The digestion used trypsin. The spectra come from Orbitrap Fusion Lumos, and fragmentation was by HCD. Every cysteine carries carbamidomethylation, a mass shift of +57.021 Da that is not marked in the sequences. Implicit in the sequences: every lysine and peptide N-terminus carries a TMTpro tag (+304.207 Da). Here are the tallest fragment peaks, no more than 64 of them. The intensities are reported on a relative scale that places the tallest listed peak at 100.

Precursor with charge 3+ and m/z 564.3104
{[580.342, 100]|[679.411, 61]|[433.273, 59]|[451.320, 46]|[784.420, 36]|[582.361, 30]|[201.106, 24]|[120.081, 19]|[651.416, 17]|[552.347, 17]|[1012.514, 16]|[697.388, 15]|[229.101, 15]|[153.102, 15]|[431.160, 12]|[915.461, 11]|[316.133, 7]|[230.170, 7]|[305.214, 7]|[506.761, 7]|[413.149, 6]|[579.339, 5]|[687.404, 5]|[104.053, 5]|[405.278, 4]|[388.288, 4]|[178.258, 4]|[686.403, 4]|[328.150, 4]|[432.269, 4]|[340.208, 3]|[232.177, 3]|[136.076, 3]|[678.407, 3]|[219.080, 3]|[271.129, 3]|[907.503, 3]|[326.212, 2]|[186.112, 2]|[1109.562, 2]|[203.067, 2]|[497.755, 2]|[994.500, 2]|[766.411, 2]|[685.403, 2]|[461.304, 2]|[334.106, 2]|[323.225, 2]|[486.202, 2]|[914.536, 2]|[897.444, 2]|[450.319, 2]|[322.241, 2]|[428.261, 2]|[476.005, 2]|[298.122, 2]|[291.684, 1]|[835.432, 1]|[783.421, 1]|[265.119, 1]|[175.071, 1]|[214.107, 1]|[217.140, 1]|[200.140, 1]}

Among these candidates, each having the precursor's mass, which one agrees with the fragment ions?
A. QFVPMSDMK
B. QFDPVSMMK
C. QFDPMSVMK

Which one? A, QFVPMSDMK. For the b and y ions, the match counts are 13 for A, 6 for B and 6 for C.

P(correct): 99%
Fragment assignments:
- 104.053: immonium M
- 120.081: immonium F
- 175.071: int SD-CO
- 201.106: int PM-CO
- 203.067: int SD
- 219.080: int MS
- 229.101: int PM
- 291.684: y2 2+
- 298.122: int PMS-H2O
- 305.214: intact tag
- 316.133: int PMS
- 334.106: int MSD
- 405.278: a1
- 431.160: int PMSD
- 433.273: b1
- 451.320: y1
- 497.755: y6-H2O 2+
- 506.761: y6 2+
- 552.347: a2
- 580.342: b2
- 582.361: y2
- 651.416: a3
- 679.411: b3
- 697.388: y3
- 766.411: y4-H2O
- 784.420: y4
- 897.444: y5-H2O
- 907.503: b5
- 915.461: y5
- 994.500: y6-H2O
- 1012.514: y6
- 1109.562: b7